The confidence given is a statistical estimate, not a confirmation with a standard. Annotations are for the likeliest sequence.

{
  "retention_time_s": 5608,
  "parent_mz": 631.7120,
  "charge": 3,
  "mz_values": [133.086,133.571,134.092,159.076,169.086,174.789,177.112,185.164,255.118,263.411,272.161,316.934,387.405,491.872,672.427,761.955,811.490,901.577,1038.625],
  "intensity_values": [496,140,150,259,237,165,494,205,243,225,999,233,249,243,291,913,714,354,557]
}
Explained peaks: 901.577 [y9], 1038.625 [y10 +H], 761.955 [y16++], 811.490 [y17++ +V], 159.076 [b2 +TG], 272.161 [b3 +L]
Candidate: TGLVGGAVSIHGGIILSITK, probable
Modified residues: none; Bonds covered: 5 of 19; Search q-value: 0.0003; Protein's organism: Anaerostipes caccae; Neutral mass: 1892.114 Da; Residues whose order the peaks leave open: T1-G2, G5-I10, G12-K20

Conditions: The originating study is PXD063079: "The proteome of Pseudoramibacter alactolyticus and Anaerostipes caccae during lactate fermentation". Species in the dataset: Anaerostipes caccae and Pseudoramibacter alactolyticus. The sample: material: cells; time: mid-exponential phase. Proteins were proteolysed with trypsin. The peptide ions were fragmented by HCD; the mass spectrometer was Q Exactive.